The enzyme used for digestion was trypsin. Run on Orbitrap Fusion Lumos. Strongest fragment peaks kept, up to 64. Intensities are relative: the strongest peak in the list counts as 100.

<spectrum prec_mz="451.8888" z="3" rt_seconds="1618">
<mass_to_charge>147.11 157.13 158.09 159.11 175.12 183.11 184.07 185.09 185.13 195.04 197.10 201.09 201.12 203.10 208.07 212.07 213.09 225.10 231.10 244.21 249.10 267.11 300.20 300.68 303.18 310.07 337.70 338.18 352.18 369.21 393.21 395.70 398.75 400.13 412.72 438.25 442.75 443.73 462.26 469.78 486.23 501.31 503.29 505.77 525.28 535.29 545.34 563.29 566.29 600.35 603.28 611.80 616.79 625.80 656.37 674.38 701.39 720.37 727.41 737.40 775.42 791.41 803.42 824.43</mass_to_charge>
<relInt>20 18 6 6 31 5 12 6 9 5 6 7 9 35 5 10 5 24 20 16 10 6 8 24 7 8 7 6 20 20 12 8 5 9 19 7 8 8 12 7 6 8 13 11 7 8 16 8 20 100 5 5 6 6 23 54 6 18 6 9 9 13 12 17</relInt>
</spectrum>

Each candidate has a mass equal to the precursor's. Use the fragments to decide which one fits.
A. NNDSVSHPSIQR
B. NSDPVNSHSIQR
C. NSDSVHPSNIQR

Option A.

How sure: confident
What each peak is: 158.09 = y1-NH3 | 175.12 = y1 | 212.07 = b2-NH3 | 300.68 = y5 2+ | 303.18 = y2 | 369.21 = y6 2+ | 412.72 = y7 2+ | 462.26 = y8 2+ | 503.29 = y4 | 505.77 = y9 2+ | 563.29 = y10 2+ | 600.35 = y5 | 611.80 = y11-NH3 2+ | 737.40 = y6 | 824.43 = y7